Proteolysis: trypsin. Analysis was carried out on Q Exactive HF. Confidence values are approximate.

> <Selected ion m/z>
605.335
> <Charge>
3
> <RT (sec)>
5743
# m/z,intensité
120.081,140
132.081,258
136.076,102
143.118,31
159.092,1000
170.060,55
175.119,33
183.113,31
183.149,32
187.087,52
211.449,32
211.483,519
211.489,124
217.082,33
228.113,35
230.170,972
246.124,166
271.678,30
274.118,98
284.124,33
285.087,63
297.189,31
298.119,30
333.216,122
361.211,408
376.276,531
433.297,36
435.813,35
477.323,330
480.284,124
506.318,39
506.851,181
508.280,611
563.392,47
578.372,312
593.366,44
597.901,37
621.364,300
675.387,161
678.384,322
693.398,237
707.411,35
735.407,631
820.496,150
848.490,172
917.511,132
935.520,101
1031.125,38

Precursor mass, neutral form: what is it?
1812.983 Da, where the mass equals 3 times (m/z − 1.00728).

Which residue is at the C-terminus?
That is lysine (K).

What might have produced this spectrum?
1) (tmt)-MFIGGLSWDTTK(tmt): 99%

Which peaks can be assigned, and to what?
- imm. W, 159.092
- tag ion, 230.170
- b5, 735.407
- b2, 508.280
- y1, 376.276
- b1, 361.211
- y2, 477.323
- b4, 678.384
- y3, 578.372
- b3, 621.364
- y4, 693.398
- b6, 848.490
- internal SW-28, 246.124
- y4-18, 675.387
- a6, 820.496
- imm. F, 120.081
- b7-18, 917.511
- a2, 480.284
- a1, 333.216
- b7, 935.520
- internal SW, 274.118
- a3, 593.366
- a5, 707.411
- internal DT, 217.082

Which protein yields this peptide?
Heterogeneous nuclear ribonucleoprotein D0 (Hnrnpd, Q60668), residues 99 to 110.

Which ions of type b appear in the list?
b1, b2, b3, b4, b5, b6 and b7.